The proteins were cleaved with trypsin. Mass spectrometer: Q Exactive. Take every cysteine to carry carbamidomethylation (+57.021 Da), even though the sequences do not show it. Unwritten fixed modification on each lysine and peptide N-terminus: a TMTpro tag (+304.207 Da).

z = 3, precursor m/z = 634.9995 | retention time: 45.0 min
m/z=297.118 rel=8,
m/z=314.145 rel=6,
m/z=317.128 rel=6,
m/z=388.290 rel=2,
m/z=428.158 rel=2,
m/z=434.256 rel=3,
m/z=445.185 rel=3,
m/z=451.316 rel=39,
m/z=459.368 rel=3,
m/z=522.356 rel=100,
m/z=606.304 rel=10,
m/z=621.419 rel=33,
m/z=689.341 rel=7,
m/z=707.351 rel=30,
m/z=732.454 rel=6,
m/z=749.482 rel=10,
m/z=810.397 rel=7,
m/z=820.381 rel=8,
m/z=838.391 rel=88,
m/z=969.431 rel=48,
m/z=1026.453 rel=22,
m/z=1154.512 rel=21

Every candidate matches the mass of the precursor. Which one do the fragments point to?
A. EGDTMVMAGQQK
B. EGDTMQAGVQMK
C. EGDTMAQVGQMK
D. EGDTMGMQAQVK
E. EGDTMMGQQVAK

Choice E (EGDTMMGQQVAK). The matched b and y ions number 5 for A, 5 for B, 5 for C, 8 for D and 11 for E.

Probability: 0.99
Peak labels: 522.356 = y2, 838.391 = b5, 969.431 = b6, 451.316 = y1, 621.419 = y3, 707.351 = b4, 1026.453 = b7, 1154.512 = b8, 606.304 = b3, 749.482 = y4, 820.381 = b5-H2O, 689.341 = b4-H2O, 810.397 = a5, 317.128 = MGQ internal, 732.454 = y4-NH3, 314.145 = GQQ internal, 445.185 = MGQQ internal, 434.256 = b1